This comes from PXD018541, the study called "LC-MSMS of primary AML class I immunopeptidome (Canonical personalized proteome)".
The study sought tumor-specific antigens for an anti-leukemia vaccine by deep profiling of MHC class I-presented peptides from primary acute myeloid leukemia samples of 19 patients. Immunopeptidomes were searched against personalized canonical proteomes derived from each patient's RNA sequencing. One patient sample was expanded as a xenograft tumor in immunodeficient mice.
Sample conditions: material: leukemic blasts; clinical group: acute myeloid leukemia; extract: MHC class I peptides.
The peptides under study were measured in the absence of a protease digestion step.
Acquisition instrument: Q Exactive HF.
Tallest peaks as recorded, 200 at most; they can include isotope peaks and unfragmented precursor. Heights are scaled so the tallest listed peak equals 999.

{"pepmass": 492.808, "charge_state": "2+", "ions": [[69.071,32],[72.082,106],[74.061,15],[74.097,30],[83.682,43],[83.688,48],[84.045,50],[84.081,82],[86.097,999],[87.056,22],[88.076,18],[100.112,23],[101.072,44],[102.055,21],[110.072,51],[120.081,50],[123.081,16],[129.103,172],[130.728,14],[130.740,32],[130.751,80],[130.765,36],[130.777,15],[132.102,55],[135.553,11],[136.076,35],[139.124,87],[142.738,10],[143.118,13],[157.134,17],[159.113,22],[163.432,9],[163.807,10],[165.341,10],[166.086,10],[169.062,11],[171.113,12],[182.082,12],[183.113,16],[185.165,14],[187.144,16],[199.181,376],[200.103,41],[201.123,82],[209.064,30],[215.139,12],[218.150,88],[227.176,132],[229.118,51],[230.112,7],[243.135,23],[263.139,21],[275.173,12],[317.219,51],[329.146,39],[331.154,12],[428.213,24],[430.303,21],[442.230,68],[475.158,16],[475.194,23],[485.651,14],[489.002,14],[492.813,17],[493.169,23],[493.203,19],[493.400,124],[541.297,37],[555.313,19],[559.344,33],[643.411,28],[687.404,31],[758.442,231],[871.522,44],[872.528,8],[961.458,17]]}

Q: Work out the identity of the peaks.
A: 72.082 immonium V, 84.045 immonium E-H2O, 84.081 immonium K-NH3, 86.097 immonium L/I, 101.072 immonium Q, 102.055 immonium E, 199.181 a2, 200.103 int. AQ, 201.123 y2-NH3, 215.139 int. EI-CO, 218.150 y2, 227.176 b2, 243.135 int. EI, 317.219 y3, 329.146 int. AQE, 430.303 y4, 442.230 int. LAQE, 555.313 b5, 559.344 y5, 687.404 y6, 758.442 y7, 871.522 y8, 872.528 y8 M+1

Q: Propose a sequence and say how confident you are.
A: ILAQEIVKA
Reliability: 0.99